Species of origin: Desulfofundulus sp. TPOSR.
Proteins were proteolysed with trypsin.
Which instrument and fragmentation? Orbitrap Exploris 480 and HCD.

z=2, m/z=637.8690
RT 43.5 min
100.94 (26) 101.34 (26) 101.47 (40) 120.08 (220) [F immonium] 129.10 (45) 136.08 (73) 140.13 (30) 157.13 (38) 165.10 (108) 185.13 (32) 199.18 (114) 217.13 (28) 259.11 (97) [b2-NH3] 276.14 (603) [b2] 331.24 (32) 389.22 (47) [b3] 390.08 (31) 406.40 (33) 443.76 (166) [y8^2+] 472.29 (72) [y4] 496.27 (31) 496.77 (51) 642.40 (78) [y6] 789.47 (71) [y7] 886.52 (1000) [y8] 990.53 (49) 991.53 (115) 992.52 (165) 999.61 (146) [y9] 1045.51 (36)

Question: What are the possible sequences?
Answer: FQIPFGLPISR (prob. 0.99)

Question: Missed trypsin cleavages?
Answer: No, none.

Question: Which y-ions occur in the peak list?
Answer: y4, y6, y7, y8 and y9.

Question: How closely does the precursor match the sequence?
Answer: The calculated m/z is 637.8664, so the error is +4.0 ppm.